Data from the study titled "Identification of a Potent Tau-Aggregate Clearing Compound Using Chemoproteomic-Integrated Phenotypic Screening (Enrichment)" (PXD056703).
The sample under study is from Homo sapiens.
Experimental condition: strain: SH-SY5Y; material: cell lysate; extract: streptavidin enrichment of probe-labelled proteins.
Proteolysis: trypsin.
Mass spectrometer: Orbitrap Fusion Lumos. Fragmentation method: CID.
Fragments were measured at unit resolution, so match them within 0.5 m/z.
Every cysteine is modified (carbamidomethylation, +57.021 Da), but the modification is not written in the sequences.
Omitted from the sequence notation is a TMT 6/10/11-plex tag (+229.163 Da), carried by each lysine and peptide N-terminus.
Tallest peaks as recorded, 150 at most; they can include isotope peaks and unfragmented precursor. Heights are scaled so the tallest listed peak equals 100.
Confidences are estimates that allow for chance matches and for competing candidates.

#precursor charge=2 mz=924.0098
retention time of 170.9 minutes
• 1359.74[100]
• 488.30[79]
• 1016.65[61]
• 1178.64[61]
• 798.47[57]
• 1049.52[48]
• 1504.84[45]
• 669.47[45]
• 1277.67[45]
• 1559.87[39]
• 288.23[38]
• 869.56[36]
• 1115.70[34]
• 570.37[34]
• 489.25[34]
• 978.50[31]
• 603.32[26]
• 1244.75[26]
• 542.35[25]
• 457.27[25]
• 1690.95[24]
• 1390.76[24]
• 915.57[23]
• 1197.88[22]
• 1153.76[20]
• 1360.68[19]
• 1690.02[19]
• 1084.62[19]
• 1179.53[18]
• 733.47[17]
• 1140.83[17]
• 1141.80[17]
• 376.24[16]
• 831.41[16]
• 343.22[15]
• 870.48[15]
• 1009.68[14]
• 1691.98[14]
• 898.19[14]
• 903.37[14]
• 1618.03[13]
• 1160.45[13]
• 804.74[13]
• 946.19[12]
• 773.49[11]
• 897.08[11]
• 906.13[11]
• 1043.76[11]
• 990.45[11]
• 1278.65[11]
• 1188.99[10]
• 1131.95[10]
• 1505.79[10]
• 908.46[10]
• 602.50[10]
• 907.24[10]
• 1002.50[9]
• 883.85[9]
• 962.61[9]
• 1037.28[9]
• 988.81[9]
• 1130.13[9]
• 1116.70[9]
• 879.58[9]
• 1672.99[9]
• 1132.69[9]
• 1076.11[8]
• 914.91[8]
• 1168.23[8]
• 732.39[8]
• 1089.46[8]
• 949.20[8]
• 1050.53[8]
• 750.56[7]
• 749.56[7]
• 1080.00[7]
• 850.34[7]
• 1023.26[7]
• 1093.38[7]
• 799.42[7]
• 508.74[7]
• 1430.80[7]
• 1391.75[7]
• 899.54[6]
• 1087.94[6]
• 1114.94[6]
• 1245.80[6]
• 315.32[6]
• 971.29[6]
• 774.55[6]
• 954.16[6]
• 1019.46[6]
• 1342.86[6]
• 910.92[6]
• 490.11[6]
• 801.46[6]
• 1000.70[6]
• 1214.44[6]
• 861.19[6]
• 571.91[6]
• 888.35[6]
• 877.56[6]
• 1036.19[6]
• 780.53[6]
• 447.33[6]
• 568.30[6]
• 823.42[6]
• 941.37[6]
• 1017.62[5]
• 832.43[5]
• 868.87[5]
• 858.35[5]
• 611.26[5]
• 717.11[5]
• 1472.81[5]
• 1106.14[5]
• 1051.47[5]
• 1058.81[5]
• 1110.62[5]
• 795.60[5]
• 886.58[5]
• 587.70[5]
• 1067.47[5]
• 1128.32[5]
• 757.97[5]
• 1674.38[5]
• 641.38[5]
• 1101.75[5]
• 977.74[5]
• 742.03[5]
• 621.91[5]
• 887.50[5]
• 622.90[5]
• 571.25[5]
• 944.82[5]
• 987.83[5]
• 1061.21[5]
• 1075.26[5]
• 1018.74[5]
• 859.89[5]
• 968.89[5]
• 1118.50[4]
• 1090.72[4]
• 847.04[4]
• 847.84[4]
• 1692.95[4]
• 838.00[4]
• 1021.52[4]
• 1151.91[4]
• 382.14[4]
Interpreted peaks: 288.23 = y2 +LR, 488.30 = y4 +AE, 603.32 = y5 +D, 732.39 = y6 +E, 831.41 = y7 +V, 978.50 = y8 +F, 1049.52 = y9 +A, 1178.64 = y10 +E, 1277.67 = y11 +V, 1390.76 = y12 +L, 1504.84 = y13 +N, 343.22 = b1 +L, 457.27 = b2 +N, 570.37 = b3 +L, 669.47 = b4 +V, 798.47 = b5 +E, 869.56 = b6 +A, 1016.65 = b7 +F, 1115.70 = b8 +V, 1244.75 = b9 +E, 1359.74 = b10 +D, 1430.80 = b11 +A, 1559.87 = b12 +E, 1672.99 = b13 +L, 780.53 = b5-H2O, 315.32 = a1, 542.35 = a3, 641.38 = a4, 914.91 = prec-H2O²⁺, 489.25 = y4 13C, 571.25 = b3 13C, 799.42 = b5 13C, 832.43 = y7 13C, 870.48 = b6 13C, 1017.62 = b7 13C, 1050.53 = y9 13C, 1116.70 = b8 13C, 1179.53 = y10 13C, 1245.80 = b9 13C, 1278.65 = y11 13C, 1360.68 = b10 13C, 1391.75 = y12 13C, 1505.79 = y13 13C
Top candidate: LNLVEAFVEDAELR
Conf.: very strong
Runners-up: -
Mods: only the fixed ones; Elemental formula: C80[13C]4H136N19[15N]O26; Monoisotopic mass: 1846.0039 Da; Precursor error: +0.6 ppm; Source protein: DNA mismatch repair protein Msh2 (MSH2, P43246); Precursor neutral mass: 1846.005 Da